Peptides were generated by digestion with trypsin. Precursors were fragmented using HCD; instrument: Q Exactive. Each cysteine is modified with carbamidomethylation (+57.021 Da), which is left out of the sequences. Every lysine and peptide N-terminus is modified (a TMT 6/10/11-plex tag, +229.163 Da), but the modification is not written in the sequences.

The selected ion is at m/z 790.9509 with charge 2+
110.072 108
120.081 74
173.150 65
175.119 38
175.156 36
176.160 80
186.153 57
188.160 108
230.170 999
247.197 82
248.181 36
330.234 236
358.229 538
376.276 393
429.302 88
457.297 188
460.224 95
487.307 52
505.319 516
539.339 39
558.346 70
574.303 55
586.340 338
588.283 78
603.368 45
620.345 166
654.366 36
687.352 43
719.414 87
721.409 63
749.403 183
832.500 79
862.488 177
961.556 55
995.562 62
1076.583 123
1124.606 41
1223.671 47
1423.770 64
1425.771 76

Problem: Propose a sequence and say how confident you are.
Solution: QVEYLVN[+0.9840]EK
Match confidence: 99%

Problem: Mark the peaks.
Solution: 230.17 -> whole tag, 330.23 -> a1, 358.23 -> b1, 376.28 -> y1, 429.30 -> a2, 457.30 -> b2, 487.31 -> y2-H2O, 505.32 -> y2, 558.35 -> a3, 586.34 -> b3, 620.35 -> y3, 719.41 -> y4, 721.41 -> a4, 749.40 -> b4, 832.50 -> y5, 862.49 -> b5, 961.56 -> b6, 995.56 -> y6, 1076.58 -> b7, 1124.61 -> y7, 1223.67 -> y8

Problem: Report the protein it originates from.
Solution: Aspartate aminotransferase, cytoplasmic (Got1, P05201), residues 370 to 378.

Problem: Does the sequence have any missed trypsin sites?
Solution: It has none.

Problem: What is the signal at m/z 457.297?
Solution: The peak at m/z 457.297 comes from b2, that is, the first 2 residues (QV), charge 1+.